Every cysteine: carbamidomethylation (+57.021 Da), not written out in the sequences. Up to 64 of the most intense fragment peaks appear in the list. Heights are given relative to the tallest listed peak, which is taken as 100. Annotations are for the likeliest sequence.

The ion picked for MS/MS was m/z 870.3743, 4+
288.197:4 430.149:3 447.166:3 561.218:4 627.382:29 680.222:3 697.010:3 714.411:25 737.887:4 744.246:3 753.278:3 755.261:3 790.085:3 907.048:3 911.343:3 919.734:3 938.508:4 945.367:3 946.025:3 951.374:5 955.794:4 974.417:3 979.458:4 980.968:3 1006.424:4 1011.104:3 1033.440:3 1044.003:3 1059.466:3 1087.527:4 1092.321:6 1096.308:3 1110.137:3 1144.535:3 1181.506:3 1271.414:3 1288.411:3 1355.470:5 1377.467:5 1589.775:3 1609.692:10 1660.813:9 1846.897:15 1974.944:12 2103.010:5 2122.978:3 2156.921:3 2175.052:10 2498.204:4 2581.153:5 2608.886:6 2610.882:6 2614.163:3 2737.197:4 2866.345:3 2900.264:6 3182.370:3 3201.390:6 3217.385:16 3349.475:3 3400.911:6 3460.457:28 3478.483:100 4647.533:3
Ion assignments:
m/z 627.382: y5
m/z 714.411: y6 +S
m/z 938.508: y8 +SH
m/z 737.887: y12 2+
m/z 1589.775: y13 +D
m/z 1660.813: y14 +A
m/z 1846.897: y15 +W
m/z 1974.944: y16 +Q
m/z 2103.010: y17 +Q
m/z 1087.527: y18 2+ +A
m/z 1144.535: y19 2+ +N
m/z 951.374: b23 3+
m/z 979.458: y16-NH3 2+
m/z 2498.204: y21-NH3
m/z 1288.411: b10-NH3
m/z 3478.483: p
Hits:
* M(+15.99)EWNYDAQVNAQQWADKCTFSHSPIELR, carrying a calcium ion in place of two protons (+37.947 Da) at an undetermined site, probability 0.40
Precursor neutral mass: 3477.468 Da

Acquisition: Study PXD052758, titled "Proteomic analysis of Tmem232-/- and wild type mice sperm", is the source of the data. The sample derives from Mus musculus. Recorded for this sample: material: sperm from caudal epididymis; time: 8 weeks old; multiplexed genotypes: Tmem232 knockout and wild type. Digestion: trypsin. Instrument used: timsTOF Pro. Note that fragments of known charge are reported as if singly charged.